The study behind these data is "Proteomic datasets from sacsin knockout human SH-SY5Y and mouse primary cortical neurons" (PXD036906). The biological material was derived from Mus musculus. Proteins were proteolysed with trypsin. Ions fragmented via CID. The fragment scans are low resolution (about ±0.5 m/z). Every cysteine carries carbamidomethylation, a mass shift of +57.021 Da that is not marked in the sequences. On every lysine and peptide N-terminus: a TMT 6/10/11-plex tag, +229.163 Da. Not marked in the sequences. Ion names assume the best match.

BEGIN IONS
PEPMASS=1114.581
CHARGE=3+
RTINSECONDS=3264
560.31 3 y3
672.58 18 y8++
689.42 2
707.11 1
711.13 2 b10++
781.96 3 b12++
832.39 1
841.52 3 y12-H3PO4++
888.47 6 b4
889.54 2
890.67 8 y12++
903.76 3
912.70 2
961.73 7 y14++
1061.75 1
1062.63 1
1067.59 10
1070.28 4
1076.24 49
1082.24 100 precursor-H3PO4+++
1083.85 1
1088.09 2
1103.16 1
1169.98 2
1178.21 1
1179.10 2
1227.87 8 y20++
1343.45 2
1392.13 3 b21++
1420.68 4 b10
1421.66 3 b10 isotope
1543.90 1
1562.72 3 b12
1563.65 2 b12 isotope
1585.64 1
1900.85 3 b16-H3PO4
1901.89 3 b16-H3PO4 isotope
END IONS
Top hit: KEGDGSATTDAAPATS(ph)PKAEEPSK
Estimated confidence: probable
Modified residues: phosphorylation on S16
Chemical formula: C128[13C]16H238N31[15N]4O52P
Monoisotopic mass: 3340.7211 Da
Cleavages seen: 5 of 23
From protein: Neuromodulin (Gap43, P06837)
Location: 81-104
Species: Mus musculus